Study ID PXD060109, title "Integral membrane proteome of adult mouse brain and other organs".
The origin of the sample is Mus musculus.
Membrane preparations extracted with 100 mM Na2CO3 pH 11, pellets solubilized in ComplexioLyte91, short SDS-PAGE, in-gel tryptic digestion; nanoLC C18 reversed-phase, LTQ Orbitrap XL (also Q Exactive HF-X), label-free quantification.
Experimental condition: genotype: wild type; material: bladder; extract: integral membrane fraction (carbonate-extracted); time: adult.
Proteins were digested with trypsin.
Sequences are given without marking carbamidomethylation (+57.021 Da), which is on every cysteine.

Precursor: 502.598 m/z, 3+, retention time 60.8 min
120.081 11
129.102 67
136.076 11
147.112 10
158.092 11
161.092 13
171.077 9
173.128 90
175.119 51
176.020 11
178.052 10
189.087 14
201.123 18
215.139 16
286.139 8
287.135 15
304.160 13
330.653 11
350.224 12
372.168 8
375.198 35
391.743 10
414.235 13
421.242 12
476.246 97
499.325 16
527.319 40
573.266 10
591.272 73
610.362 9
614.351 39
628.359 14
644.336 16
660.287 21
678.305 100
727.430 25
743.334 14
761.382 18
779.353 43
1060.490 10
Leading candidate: SIKVEGLTSDTAER, firm
Calculated monoisotopic mass: 1504.7733 Da
Matched intensity: 73%
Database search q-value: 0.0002
Protein: Sorting nexin-31 (Snx31, Q6P8Y7)
Protein's organism: Mus musculus
Order taken from the database: S1-I2, K3-G6
Annotation:
175.119	y(1)
304.160	y(2)
375.198	y(3)
476.246	y(4)
591.272	y(5)
678.305	y(6)
779.353	y(7)
201.123	b(2)
614.351	b(6)
727.430	b(7)
158.092	y(1)-NH3
287.135	y(2)-NH3
573.266	y(5)-H2O
660.287	y(6)-H2O
330.653	y(6)-H2O++
1060.490	y(10)-H2O
644.336	y(12)-H2O++
173.128	a(2)
161.092	TS-CO internal
171.077	TS-H2O internal
189.087	TS internal
215.139	LT internal
286.139	VEG internal
414.235	KVEG internal